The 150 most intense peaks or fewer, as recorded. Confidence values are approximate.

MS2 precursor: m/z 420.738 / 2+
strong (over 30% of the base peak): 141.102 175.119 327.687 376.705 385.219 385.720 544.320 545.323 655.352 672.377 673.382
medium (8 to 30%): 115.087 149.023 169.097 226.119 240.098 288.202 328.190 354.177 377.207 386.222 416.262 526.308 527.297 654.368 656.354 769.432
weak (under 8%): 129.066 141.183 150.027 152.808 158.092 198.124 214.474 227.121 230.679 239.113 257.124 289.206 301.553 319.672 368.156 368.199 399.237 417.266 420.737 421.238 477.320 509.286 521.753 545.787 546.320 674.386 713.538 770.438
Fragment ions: 175.119 = y1 +R, 288.202 = y2 +L, 416.262 = y3 +Q, 544.320 = y4 +Q, 672.377 = y5 +Q, 769.432 = y6 +P, 385.219 = y6²⁺, 169.097 = b2 +AP, 158.092 = y1-NH3, 399.237 = y3-NH3, 526.308 = y4-H2O, 527.297 = y4-NH3, 655.352 = y5-NH3, 376.705 = y6-NH3²⁺, 141.102 = a2, 420.737 = prec²⁺, 198.124 = int. PQ-CO, 226.119 = int. PQ, 257.124 = int. QQ, 354.177 = int. PQQ, 227.121 = int. PQ 13C, 289.206 = y2 13C, 377.207 = y6-NH3²⁺ 13C, 385.720 = y6²⁺ 13C, 386.222 = y6²⁺ 13C2, 417.266 = y3 13C, 421.238 = prec²⁺ 13C, 545.323 = y4 13C, 656.354 = y5-NH3 13C, 673.382 = y5 13C, 674.386 = y5 13C2, 770.438 = y6 13C
What it could be: {"APQQQLR": 0.99}
Mods: none | Molecular formula: C35H61N13O11 | Monoisotopic mass: 839.4613 Da | Share of listed intensity explained: 85% | Bond coverage: 6 of 6 | Protein match: WW domain-binding protein 1 (WBP1, Q96G27) | Observed mass: 839.461 Da

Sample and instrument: Sample species: Homo sapiens. The digestion used trypsin. Fragmentation = HCD.